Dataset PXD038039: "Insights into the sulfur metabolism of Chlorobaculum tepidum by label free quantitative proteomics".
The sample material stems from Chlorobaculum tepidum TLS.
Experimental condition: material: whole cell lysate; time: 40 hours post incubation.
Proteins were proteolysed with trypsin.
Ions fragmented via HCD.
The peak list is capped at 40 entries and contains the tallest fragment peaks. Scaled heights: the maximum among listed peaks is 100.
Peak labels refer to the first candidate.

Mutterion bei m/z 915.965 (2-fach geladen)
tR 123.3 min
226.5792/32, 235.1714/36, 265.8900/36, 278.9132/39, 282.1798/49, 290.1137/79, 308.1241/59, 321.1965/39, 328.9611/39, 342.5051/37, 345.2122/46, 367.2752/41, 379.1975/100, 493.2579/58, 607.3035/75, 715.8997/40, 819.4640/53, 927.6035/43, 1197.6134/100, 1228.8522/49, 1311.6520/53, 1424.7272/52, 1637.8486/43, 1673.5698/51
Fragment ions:
y5 493.2579
y6 607.3035
y8 819.4640
y12 1197.6134
y13 1311.6520
y14 1424.7272
b3 308.1241
b3-H2O 290.1137
Hits:
* YSGVLNAGSYVLNSTTGK | 90%
Modifications: none | Theoretical neutral mass: 1829.9159 Da | Matched intensity: 42% | Cleavages seen: 7 of 17 | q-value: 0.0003 | From protein: Elongation factor G (fusA-1, Q8KAG9) | Species: Chlorobaculum tepidum | Precursor neutral mass: 1829.915 Da | Termini: one end was not made by the enzyme | Order taken from the database: Y1-G3, A7-Y10, V11-L12, S14-K18